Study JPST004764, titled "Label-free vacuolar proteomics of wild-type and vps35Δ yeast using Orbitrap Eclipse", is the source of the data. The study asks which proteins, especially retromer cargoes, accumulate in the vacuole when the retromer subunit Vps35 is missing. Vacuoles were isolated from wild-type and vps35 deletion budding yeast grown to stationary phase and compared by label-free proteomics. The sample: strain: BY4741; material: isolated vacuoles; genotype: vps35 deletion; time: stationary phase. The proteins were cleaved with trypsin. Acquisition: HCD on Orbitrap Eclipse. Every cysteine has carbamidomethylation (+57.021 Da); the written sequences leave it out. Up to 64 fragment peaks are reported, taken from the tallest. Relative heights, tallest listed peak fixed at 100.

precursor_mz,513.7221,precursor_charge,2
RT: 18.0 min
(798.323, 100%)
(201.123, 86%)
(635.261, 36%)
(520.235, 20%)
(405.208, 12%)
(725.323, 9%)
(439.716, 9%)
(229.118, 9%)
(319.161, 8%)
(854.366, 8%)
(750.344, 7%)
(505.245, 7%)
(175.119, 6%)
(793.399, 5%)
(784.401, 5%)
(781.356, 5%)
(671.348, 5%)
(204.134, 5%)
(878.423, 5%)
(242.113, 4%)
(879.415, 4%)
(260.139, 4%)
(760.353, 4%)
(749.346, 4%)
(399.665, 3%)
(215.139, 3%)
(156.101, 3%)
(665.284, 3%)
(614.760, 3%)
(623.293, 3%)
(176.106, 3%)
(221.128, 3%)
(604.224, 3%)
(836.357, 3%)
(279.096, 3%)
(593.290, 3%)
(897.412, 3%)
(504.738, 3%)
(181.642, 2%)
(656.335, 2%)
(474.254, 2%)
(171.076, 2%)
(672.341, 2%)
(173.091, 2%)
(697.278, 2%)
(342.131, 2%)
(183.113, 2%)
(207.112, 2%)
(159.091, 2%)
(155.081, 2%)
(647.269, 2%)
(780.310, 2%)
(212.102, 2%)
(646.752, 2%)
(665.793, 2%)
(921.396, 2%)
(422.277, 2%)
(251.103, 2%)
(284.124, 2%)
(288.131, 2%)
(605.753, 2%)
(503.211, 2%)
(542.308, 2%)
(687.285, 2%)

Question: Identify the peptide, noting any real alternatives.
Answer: {"DIYDDTER": "99%"}

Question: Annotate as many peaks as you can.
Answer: {"175.119": "y1", "201.123": "a2", "229.118": "b2", "251.103": "int YD-CO", "279.096": "int YD", "399.665": "y6++", "405.208": "y3", "503.211": "y4-NH3", "520.235": "y4", "604.224": "b5-H2O", "635.261": "y5", "780.310": "y6-H2O", "798.323": "y6"}

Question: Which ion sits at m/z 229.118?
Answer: m/z 229.118 is due to b2, that is, the first 2 residues (DI), charge 1+.